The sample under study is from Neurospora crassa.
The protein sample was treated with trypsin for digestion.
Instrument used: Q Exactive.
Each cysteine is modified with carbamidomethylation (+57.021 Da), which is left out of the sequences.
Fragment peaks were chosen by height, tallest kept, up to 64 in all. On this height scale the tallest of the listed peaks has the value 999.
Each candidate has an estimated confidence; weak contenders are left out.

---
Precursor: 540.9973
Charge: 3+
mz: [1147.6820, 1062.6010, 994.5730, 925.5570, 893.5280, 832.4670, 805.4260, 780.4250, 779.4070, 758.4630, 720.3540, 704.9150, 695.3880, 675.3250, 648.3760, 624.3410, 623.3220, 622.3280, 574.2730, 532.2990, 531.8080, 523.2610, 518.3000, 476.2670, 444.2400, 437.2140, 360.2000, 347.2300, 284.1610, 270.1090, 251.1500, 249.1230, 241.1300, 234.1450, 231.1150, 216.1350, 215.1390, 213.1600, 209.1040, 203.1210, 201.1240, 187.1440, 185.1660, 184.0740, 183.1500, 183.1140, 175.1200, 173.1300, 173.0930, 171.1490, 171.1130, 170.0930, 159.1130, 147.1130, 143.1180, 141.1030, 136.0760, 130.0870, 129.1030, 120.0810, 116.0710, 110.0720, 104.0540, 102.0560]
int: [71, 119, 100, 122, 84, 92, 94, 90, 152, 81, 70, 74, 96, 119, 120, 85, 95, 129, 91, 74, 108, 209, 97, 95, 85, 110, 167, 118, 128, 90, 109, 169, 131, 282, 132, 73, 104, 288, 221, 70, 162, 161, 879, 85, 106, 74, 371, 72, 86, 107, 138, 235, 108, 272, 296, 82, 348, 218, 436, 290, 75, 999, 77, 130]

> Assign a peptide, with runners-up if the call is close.
IVLSTLTGRPVHISK (99%)

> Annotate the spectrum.
110.0720 imm(H) | 185.1660 a2 | 129.1030 y1-H2O | 213.1600 b2 | 234.1450 y2 | 147.1130 y1 | 130.0870 y1-NH3 | 648.3760 y12++ | 347.2300 y3 | 994.5730 y9 | 893.5280 y8 | 704.9150 y13++ | 216.1350 y2-H2O

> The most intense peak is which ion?
It is imm(H) at m/z 110.0720: the immonium ion of histidine.

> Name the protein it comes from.
RNA-3'-phosphate cyclase (NCU02675, Q7SH54), residues 21 to 35.

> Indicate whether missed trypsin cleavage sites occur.
Zero.